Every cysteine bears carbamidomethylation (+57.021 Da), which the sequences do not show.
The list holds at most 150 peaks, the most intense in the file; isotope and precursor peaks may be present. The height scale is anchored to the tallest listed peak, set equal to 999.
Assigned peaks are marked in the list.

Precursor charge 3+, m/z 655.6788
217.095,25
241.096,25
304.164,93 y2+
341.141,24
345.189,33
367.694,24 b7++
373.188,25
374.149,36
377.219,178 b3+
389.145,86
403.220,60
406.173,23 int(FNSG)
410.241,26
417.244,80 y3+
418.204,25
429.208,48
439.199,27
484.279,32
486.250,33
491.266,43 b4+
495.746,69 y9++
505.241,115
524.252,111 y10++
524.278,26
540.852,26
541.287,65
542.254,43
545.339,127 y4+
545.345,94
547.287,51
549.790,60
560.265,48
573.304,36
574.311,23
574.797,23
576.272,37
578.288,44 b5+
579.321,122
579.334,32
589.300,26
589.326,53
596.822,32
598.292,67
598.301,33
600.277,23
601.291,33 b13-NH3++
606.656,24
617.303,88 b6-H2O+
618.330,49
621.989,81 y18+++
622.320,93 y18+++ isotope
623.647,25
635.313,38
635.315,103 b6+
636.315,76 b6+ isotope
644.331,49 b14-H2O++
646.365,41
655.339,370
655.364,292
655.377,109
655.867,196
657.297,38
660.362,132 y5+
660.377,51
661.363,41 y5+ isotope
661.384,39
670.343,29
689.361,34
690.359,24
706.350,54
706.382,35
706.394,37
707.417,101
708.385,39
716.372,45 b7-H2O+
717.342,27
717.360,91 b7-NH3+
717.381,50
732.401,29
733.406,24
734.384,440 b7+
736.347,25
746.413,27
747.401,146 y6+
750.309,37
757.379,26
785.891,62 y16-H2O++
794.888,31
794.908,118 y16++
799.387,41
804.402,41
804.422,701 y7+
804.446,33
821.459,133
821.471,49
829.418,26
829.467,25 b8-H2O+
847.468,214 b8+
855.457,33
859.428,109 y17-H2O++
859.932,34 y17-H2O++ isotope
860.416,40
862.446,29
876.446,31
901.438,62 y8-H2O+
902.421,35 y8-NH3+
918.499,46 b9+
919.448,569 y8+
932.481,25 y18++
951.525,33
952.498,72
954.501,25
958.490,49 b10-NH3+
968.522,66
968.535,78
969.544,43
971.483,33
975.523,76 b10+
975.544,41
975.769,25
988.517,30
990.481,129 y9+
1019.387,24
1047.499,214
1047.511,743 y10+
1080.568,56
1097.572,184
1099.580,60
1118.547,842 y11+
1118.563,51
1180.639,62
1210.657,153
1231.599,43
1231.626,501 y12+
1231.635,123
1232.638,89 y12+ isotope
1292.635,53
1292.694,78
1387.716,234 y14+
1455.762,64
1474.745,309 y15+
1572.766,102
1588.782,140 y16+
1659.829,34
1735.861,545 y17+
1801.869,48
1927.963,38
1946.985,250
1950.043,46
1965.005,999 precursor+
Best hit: TKFNSGVIAGADGSDKIER - almost certain, 99%
Molecular formula: C83H137N25O30
Calculated mass: 1963.9963 Da
Precursor error: +9.3 ppm
Matched intensity: 60%
Cleavages seen: 17 of 18
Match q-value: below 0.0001
Residues whose order the peaks leave open: E18-R19
Probably co-isolated: VIEFNKEFKR [z=2] - 579.321 -> y4+; 707.417 -> y5+; 821.459 -> y6+; 968.535 -> y7+; 1097.572 -> y8+; 1210.657 -> y9+

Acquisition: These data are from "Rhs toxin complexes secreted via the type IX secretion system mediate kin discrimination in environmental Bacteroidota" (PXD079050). Sample organism: Chryseobacterium nematophagum. Sample details: material: culture supernatant (secreted proteins); genotype: wild type; time: overnight culture; extract: TCA precipitation. The proteins were cleaved with trypsin. MS instrument: timsTOF HT.